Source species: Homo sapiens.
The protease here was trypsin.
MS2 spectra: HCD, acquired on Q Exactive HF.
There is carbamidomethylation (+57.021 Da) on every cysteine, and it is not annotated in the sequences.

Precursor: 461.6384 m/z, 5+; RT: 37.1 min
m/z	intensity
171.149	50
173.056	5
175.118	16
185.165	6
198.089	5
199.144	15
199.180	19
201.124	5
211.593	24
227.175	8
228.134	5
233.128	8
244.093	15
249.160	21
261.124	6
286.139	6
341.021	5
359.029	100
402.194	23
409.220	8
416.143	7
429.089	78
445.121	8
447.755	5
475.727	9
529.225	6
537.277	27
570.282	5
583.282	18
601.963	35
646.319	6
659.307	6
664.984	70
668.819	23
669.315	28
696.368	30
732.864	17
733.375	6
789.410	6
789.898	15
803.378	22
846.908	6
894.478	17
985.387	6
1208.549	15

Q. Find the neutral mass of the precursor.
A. First m/z − 1.00728, then × 5: 2303.156 Da.

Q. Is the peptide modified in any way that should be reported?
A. No.

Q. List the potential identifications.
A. VVLGDQDLKKEEFHEQSFR (very high)

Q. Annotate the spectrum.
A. 171.149 [a2], 175.118 [y1], 199.144 [b2], 286.139 [internal LGD], 402.194 [y6^2], 409.220 [y3], 416.143 [internal GDQD], 475.727 [y7^2], 537.277 [y4], 664.984 [y16^3], 668.819 [y10^2], 732.864 [y11^2], 789.410 [y12^2], 803.378 [y6], 846.908 [y13^2], 1208.549 [y9]

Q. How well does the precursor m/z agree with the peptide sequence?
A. The m/z calculates to 461.6382, so the error is +0.4 ppm.

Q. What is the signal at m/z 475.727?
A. Ion: y7^2. m/z: 475.727. Corresponds to the last 7 residues (FHEQSFR), charge 2+.